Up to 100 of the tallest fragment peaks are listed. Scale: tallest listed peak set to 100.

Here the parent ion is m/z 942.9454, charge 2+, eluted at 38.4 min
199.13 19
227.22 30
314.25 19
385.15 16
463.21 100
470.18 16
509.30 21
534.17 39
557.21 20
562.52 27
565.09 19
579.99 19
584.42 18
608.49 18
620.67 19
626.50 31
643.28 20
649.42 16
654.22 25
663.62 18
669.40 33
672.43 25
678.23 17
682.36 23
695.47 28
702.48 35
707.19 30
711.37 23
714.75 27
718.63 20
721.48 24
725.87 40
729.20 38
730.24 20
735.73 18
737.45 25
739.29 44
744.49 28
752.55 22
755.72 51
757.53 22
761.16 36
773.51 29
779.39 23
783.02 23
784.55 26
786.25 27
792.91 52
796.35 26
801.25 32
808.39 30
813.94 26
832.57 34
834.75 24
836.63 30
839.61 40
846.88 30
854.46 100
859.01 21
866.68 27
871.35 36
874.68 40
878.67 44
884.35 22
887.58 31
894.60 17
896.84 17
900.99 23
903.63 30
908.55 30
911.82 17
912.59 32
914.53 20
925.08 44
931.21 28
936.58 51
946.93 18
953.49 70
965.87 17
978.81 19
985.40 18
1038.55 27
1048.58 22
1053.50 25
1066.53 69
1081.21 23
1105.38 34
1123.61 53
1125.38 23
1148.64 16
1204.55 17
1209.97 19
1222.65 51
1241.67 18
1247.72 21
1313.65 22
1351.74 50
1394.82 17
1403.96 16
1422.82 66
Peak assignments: b8+ 854.46, y4+ 463.21, b9+ 953.49, b10+ 1066.53, b14+ 1422.82, b11+ 1123.61, b12+ 1222.65, b13+ 1351.74, b7+ 739.29, y5+ 534.17, a10+ 1038.55, a7+ 711.37, b10-H2O+ 1048.58, y12-H2O+ 1241.67, b12-H2O+ 1204.55
Possible peptides:
- HTMANALDVLGVEAPESM (0.99)
Modifications: none; Theoretical neutral mass: 1883.8757 Da; Error: +0.3 ppm; Backbone bonds with an ion: 8 of 17; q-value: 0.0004; Order not fixed by the main ion series: H1-L7, P15-M18

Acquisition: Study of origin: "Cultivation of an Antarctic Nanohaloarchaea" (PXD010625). Protein cleavage by trypsin. Instrument | Orbitrap Fusion Lumos. Low-resolution MS/MS; allow 0.5 m/z on fragment masses.